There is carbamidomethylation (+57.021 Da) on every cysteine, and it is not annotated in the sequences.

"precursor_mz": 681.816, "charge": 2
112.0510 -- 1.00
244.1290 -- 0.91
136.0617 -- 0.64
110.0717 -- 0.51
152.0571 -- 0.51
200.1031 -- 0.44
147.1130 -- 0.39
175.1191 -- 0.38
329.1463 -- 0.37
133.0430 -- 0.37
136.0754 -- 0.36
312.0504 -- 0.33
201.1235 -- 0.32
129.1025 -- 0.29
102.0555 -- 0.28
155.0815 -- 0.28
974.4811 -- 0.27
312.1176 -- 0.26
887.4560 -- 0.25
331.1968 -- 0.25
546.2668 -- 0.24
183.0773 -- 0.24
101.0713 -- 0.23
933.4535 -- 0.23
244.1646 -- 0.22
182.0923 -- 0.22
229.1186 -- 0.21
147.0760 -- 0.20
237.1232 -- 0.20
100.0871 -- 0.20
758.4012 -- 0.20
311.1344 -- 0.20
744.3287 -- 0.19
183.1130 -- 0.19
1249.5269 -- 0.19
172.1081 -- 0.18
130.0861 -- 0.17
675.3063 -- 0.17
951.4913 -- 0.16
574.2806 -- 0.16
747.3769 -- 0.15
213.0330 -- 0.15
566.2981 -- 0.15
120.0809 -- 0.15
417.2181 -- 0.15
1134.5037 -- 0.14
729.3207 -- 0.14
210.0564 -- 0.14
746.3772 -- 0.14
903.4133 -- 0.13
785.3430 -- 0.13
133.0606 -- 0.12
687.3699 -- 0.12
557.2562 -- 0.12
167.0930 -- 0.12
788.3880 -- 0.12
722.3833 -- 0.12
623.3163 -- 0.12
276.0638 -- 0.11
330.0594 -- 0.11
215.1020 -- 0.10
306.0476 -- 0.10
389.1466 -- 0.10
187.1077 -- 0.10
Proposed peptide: IDCSEAIQDSPK - confident
Molecular formula: C55H91N15O23S
Theoretical neutral mass: 1361.6133 Da
Matched intensity: 28%
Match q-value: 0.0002
Protein: Arf-GAP with ANK repeat and PH domain-containing protein cnt-1 (cnt-1, Q9XXH8)
Protein's organism: Caenorhabditis elegans
Assignments:
  147.1130 y(1) +K
  244.1646 y(2) +P
  331.1968 y(3) +S
  574.2806 y(5) +QD
  687.3699 y(6) +I
  758.4012 y(7) +A
  887.4560 y(8) +E
  974.4811 y(9) +S
  1134.5037 y(10) +C
  1249.5269 y(11) +D
  229.1186 b(2) +ID
  389.1466 b(3) +C
  129.1025 y(1)-18
  130.0861 y(1)-17
  557.2562 y(5)-17
  201.1235 a(2)
  101.0713 imm Q
  102.0555 imm E
  133.0430 imm C(cam)

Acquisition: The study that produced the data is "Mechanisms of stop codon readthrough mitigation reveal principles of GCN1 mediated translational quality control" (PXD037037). The study's record names Caenorhabditis elegans and Homo sapiens. For digestion, trypsin was used. These are HCD spectra acquired on Q Exactive HF.